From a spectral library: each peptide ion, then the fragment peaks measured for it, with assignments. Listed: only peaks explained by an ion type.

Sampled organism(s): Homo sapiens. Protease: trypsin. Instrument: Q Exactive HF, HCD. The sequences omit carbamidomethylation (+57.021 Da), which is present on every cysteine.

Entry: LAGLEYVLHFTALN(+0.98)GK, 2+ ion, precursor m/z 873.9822
- '129.102' '579' "y1-18"
- '130.087' '173' "y1-17"
- '136.076' '309' "imm. Y"
- '143.118' '296' "GL-28 internal"
- '147.113' '329' "y1"
- '157.134' '247' "a2"
- '171.113' '213' "GL internal"
- '185.129' '342' "b2"
- '204.135' '858' "y2"
- '214.155' '293' "a3"
- '215.139' '178' "LE-28 internal"
- '242.150' '1000' "b3"
- '243.134' '143' "LE internal"
- '300.154' '188' "GLE internal"
- '319.162' '990' "y3"
- '371.194' '204' "AGLE internal"
- '432.247' '190' "y4"
- '503.286' '170' "y5"
- '604.333' '212' "y6"
- '647.341' '164' "b6"
- '746.402' '169' "b7"
- '751.402' '396' "y7"
- '781.916' '169' "y14(2+)"
- '782.423' '209' "y14(2+) isotope"
- '817.439' '145' "y15(2+)"
- '870.446' '157' "y8-18"
- '888.458' '630' "y8"
- '996.561' '235' "b9"
- '1001.543' '685' "y9"
- '1100.612' '308' "y10"
- '1143.628' '175' "b10"
- '1244.678' '164' "b11"
- '1245.673' '215' "y11-18"
- '1263.684' '415' "y11"
- '1297.694' '144' "b12-18"
- '1298.686' '145' "b12-18 isotope"
- '1315.715' '158' "b12"
- '1392.711' '323' "y12"
- '1428.796' '159' "b13"
- '1543.832' '172' "b14"
- '1544.805' '148' "y14-18"
Confidence: 99%